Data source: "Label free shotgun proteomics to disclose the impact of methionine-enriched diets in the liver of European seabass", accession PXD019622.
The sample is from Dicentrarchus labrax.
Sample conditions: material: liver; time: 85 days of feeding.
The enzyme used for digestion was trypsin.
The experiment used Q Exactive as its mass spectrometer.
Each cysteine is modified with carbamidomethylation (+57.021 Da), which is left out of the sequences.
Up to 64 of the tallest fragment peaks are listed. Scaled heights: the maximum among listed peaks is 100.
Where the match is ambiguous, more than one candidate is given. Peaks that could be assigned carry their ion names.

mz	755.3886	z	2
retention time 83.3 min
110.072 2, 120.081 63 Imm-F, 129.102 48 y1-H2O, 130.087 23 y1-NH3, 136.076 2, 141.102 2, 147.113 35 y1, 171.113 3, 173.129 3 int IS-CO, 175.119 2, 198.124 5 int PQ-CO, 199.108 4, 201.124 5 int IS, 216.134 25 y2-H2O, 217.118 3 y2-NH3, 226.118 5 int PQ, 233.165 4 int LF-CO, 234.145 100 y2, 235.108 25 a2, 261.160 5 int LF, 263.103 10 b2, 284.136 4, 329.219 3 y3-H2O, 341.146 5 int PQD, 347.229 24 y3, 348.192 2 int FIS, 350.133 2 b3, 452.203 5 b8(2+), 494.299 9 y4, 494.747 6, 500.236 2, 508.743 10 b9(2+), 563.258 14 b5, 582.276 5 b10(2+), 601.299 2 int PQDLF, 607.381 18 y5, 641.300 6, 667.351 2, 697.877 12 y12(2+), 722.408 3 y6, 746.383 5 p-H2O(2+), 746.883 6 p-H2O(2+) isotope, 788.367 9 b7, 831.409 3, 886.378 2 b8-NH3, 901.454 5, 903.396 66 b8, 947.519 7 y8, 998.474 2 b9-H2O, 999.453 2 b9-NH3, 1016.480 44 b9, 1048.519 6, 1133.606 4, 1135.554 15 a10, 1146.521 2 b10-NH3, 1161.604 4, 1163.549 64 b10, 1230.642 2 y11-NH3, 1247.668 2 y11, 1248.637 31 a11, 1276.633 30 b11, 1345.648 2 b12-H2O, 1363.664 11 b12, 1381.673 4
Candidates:
1) DFSGRPQDLFISK: almost certain
Molecular formula: C68H104N18O21; Calculated monoisotopic mass: 1508.7623 Da; Mass error: +0.2 ppm; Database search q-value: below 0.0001; Organism: Dicentrarchus labrax; Order not shown by the fragments: G4-R5, P6-Q7